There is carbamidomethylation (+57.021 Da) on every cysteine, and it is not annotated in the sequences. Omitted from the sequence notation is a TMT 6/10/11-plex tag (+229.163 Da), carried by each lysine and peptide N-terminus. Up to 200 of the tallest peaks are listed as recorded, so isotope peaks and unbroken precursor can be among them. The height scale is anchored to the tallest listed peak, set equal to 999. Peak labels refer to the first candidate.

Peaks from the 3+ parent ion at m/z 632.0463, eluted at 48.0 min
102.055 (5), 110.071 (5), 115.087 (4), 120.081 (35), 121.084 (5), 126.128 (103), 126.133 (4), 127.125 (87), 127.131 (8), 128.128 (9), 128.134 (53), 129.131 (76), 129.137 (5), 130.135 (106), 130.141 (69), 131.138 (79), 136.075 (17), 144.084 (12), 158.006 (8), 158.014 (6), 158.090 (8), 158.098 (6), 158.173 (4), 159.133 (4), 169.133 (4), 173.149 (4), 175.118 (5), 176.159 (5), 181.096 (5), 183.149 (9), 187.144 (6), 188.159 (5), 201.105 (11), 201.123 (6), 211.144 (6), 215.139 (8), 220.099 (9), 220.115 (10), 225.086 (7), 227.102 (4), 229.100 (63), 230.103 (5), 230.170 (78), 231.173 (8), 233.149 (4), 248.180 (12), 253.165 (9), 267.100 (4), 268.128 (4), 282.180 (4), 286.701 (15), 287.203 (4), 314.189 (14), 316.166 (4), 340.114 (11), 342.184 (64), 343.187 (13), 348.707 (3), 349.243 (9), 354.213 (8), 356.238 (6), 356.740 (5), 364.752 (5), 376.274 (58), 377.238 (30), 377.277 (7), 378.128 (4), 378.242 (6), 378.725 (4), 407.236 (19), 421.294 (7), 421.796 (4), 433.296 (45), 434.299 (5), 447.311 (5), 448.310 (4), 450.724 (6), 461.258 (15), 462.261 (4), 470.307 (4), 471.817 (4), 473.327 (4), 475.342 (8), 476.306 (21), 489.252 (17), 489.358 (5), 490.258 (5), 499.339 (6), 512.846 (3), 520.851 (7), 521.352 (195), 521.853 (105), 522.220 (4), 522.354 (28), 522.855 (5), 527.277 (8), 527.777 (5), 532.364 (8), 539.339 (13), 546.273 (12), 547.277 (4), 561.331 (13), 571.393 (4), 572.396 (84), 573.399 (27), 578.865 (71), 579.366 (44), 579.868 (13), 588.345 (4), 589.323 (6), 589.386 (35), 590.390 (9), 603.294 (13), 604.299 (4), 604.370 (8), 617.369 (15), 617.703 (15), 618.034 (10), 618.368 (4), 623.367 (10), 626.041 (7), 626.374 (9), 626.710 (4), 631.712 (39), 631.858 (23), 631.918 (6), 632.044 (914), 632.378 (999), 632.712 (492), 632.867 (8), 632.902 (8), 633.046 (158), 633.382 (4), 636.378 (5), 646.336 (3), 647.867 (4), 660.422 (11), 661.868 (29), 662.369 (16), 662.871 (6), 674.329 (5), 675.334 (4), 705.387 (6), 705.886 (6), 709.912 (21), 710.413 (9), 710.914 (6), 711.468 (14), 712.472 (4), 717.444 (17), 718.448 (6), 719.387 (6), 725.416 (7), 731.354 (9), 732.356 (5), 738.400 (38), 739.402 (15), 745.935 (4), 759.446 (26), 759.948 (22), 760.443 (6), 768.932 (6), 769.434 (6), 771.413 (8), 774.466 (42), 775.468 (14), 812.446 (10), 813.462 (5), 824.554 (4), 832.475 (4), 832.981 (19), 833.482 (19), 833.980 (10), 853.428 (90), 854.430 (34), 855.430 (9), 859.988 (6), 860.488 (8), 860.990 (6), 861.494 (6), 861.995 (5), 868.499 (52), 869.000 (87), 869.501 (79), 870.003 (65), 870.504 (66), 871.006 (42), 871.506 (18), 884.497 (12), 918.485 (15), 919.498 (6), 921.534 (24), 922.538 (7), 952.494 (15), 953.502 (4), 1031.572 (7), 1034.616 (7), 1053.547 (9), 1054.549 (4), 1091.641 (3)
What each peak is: 120.081 F immonium; 121.084 F immonium isotope; 126.128 reporter ion; 126.133 reporter ion; 127.125 reporter ion; 127.131 reporter ion; 128.128 reporter ion; 128.134 reporter ion; 129.131 reporter ion; 129.137 reporter ion; 130.135 reporter ion; 130.141 reporter ion; 131.138 reporter ion; 187.144 TL-CO internal; 201.123 VT internal; 215.139 TL internal; 230.170 tag ion; 231.173 tag ion isotope; 286.701 y3^2; 287.203 y3^2 isotope; 349.243 a1; 356.238 y4-NH3^2; 356.740 y4-NH3^2 isotope; 364.752 y4^2; 376.274 y1; 377.238 b1; 377.277 y1 isotope; 378.128 FDD internal; 378.242 b1 isotope; 421.294 y5^2; 421.796 y5^2 isotope; 470.307 VTLR internal; 471.817 y6^2; 475.342 y2; 476.306 b2; 521.352 y7^2; 521.853 y7^2 isotope; 522.354 y7^2 2nd isotope; 522.855 y7^2 3rd isotope; 572.396 y3; 573.399 y3 isotope; 578.865 y8^2; 579.366 y8^2 isotope; 579.868 y8^2 2nd isotope; 626.041 precursor-H2O^3; 626.374 precursor-NH3^3; 626.710 precursor-NH3^3 isotope; 632.044 precursor^3; 632.378 precursor^3 isotope; 632.712 precursor^3 2nd isotope; 633.046 precursor^3 3rd isotope; 636.378 y9^2; 661.868 b9^2; 662.369 b9^2 isotope; 662.871 b9^2 2nd isotope; 709.912 y10^2; 710.413 y10^2 isotope; 710.914 y10^2 2nd isotope; 711.468 y4-NH3; 712.472 y4-NH3 isotope; 738.400 b4; 739.402 b4 isotope; 759.446 y11^2; 759.948 y11^2 isotope; 760.443 y11^2 2nd isotope; 824.554 y5-NH3; 853.428 b5; 854.430 b5 isotope; 855.430 b5 2nd isotope; 952.494 b6; 953.502 b6 isotope; 1053.547 b7; 1054.549 b7 isotope
Putative peptide: FVFDDVTLRPVK
Assignment confidence: 99%
Mods: only the fixed ones
Elemental formula: C84[13C]8H146N18[15N]2O22
Calculated mass: 1893.1130 Da
Explained intensity: 74%
Backbone bonds with an ion: 11 of 11
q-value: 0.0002
Protein: HDOD domain-containing protein (DQK91_14645, A0A6P1ZI06)
Residues: 122-133
Neutral mass: 1893.117 Da
Order not fixed by the main ion series: none

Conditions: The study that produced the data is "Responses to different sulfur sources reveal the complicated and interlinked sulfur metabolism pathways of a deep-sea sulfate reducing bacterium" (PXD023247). Sample from Oceanidesulfovibrio marinus. Recorded for this sample: run type: fraction series; strain: CS1; material: cells. Proteolytic enzyme: trypsin. Fragment spectra were generated by HCD and measured on Q Exactive Plus.